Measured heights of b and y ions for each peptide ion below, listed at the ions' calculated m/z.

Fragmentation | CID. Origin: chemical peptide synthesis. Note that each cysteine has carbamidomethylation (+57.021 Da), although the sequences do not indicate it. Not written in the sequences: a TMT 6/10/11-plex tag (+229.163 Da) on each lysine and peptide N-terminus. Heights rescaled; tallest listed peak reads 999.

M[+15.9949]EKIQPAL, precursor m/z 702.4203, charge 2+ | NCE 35
300.192 [90] y3
377.206 [20] b1
428.250 [30] y4
449.800 [20] y6^2+
488.799 [100] b4^2+
506.248 [80] b2
514.321 [20] y7^2+
541.334 [10] y5
552.828 [999] b5^2+
601.354 [140] b6^2+
636.873 [899] b7^2+
863.506 [20] b3
898.592 [70] y6
976.590 [50] b4
1027.635 [50] y7
1104.649 [160] b5

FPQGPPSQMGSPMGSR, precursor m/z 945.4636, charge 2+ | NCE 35
319.172 [10] y3
377.239 [460] b1
474.291 [140] b2
475.713 [30] y9^2+
547.266 [170] y5
602.350 [190] b3
616.282 [180] y12^2+
634.298 [50] y6
644.792 [60] y13^2+
659.371 [250] b4
691.319 [130] y7
708.822 [10] y14^2+
756.424 [30] b5
757.348 [400] y15^2+
822.360 [140] y8
853.477 [10] b6
950.418 [30] y9
1037.450 [60] y10
1068.568 [80] b8
1134.503 [120] y11
1199.608 [80] b9
1231.556 [380] y12
1256.630 [40] b10
1288.577 [390] y13
1343.661 [130] b11
1416.636 [130] y14
1513.689 [999] y15
1571.755 [20] b13
1628.776 [10] b14
1715.808 [30] b15

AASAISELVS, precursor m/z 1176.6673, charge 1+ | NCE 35
372.244 [95] b2
459.276 [285] b3
530.314 [523] b4
643.398 [666] b5
730.430 [285] b6
859.472 [951] b7
876.467 [48] y9
972.556 [999] b8
1071.625 [428] b9

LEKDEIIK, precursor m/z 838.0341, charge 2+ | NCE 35
343.254 [60] b1
376.276 [440] y1
472.297 [230] b2
489.360 [230] y2
537.316 [110] b5^2+
593.858 [150] b6^2+
602.444 [649] y3
650.400 [190] b7^2+
666.911 [150] y7^2+
731.486 [829] y4
846.513 [90] y5
944.582 [999] b4
1073.624 [210] b5
1186.708 [250] b6
1203.771 [110] y6
1299.792 [350] b7
1332.814 [80] y7

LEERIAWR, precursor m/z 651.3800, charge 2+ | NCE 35
273.163 [80] y4^2+
343.254 [200] b1
351.214 [50] y5^2+
361.198 [50] y2
379.224 [40] b4^2+
415.735 [170] y6^2+
432.235 [60] y3
471.285 [110] b6^2+
472.297 [899] b2
480.257 [80] y7^2+
545.319 [310] y4
564.324 [370] b7^2+
601.339 [999] b3
701.421 [410] y5
757.441 [190] b4
830.463 [559] y6
870.525 [210] b5
941.562 [110] b6
959.506 [160] y7
1127.641 [519] b7

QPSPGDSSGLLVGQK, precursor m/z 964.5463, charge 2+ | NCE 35
358.229 [420] b1
376.276 [130] y1
455.282 [20] b2
504.334 [50] y2
542.314 [170] b3
561.356 [519] y3
660.424 [250] y4
693.893 [210] y12^2+
696.388 [20] b5
737.409 [10] y13^2+
773.508 [210] y5
785.936 [240] y14^2+
811.415 [839] b6
886.592 [80] y6
898.447 [40] b7
943.614 [110] y7
985.479 [30] b8
1030.646 [90] y8
1042.500 [40] b9
1117.678 [999] y9
1155.584 [110] b10
1232.705 [40] y10
1268.668 [150] b11
1289.726 [30] y11
1367.737 [230] b12
1386.779 [310] y12
1424.758 [30] b13
1473.811 [30] y13
1552.817 [120] b14
1570.864 [769] y14

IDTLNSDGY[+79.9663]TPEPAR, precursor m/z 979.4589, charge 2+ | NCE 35
343.209 [270] y3
457.194 [10] y7^2+
458.281 [400] b2
472.251 [10] y4
559.329 [110] b3
569.304 [160] y5
670.352 [90] y6
672.413 [120] b4
750.822 [20] y13^2+
786.456 [180] b5
873.488 [100] b6
913.382 [80] y7
970.403 [999] y8
988.515 [490] b7
1045.536 [20] b8
1085.430 [40] y9
1172.462 [80] y10
1286.505 [80] y11
1288.566 [100] b9
1389.614 [40] b10
1399.589 [50] y12
1500.637 [200] y13
1615.664 [230] y14
1783.799 [30] b14

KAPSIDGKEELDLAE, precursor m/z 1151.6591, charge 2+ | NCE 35
587.428 [210] b1
588.321 [40] y8^2+
658.465 [150] b2
742.974 [60] b8^2+
807.495 [90] b9^2+
842.550 [30] b4
858.449 [20] y14^2+
872.016 [260] b10^2+
928.558 [150] b11^2+
955.634 [50] b5
986.072 [999] b12^2+
1042.614 [330] b13^2+
1070.661 [809] b6
1078.133 [579] b14^2+
1127.682 [20] b7
1175.636 [10] y8
1232.657 [569] y9
1347.684 [40] y10
1460.768 [10] y11
1644.853 [110] y13
1715.890 [70] y14
1743.026 [10] b10

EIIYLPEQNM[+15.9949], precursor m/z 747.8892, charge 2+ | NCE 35
280.096 [20] y2
359.213 [40] b1
408.155 [30] y3
472.297 [70] b2
537.197 [20] y4
585.381 [330] b3
634.250 [929] y5
747.334 [10] y6
861.528 [999] b5
910.398 [90] y7
958.581 [10] b6
1023.482 [20] y8
1087.624 [60] b7
1136.566 [10] y9
1215.682 [60] b8
1329.725 [20] b9

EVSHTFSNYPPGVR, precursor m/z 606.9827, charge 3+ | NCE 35
175.119 [10] y1
263.161 [30] y5^2+
331.209 [30] y3
341.690 [150] b4^2+
344.692 [10] y6^2+
359.213 [30] b1
392.214 [420] b5^2+
401.714 [10] y7^2+
428.262 [110] y4
445.230 [10] y8^2+
458.281 [60] b2
465.748 [150] b6^2+
509.264 [200] b7^2+
518.764 [30] y9^2+
525.314 [999] y5
545.313 [150] b3
566.285 [430] b8^2+
569.288 [90] y10^2+
637.817 [40] y11^2+
647.817 [729] b9^2+
681.333 [20] y12^2+
682.372 [190] b4
688.378 [290] y6
696.343 [80] b10^2+
730.868 [20] y13^2+
744.870 [20] b11^2+
773.380 [30] b12^2+
783.420 [60] b5
802.421 [210] y7
822.915 [70] b13^2+
889.453 [350] y8
930.488 [10] b6
1036.521 [140] y9
1137.569 [30] y10
1294.627 [20] b9

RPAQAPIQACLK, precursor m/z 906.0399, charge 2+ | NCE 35
376.276 [380] y1
386.271 [330] b1
425.758 [10] b6^2+
483.324 [10] b2
489.360 [110] y2
546.330 [60] b8^2+
554.361 [30] b3
565.334 [40] y8^2+
581.848 [40] b9^2+
629.363 [20] y9^2+
649.390 [350] y3
661.864 [110] b10^2+
664.882 [20] y10^2+
682.420 [130] b4
713.408 [60] y11^2+
718.406 [60] b11^2+
720.428 [260] y4
753.457 [210] b5
848.486 [230] y5
850.510 [20] b6
961.570 [30] y6
963.594 [130] b7
1058.623 [579] y7
1091.652 [190] b8
1129.660 [190] y8
1162.689 [160] b9
1257.719 [70] y9
1322.720 [70] b10
1328.756 [30] y10
1425.809 [999] y11
1435.804 [250] b11

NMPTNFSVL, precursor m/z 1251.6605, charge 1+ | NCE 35
475.254 [240] b2
572.306 [20] b3
673.354 [50] b4
777.414 [100] y7
787.397 [260] b5
908.455 [60] y8
934.465 [480] b6
1021.497 [649] b7
1120.566 [999] b8

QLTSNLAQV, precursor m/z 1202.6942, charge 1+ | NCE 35
358.229 [156] b1
471.313 [312] b2
544.309 [31] y5
572.361 [343] b3
659.393 [187] b4
773.435 [780] b5
886.520 [937] b6
957.557 [999] b7
1085.615 [500] b8

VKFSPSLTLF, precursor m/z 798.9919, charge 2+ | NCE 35
329.239 [20] b1
552.845 [180] b6^2+
609.387 [330] b7^2+
659.910 [999] b8^2+
677.387 [30] y6
686.497 [30] b2
716.452 [589] b9^2+
833.565 [40] b3
920.597 [110] b4
1104.682 [30] b6
1217.766 [70] b7
1268.745 [30] y9
1318.813 [30] b8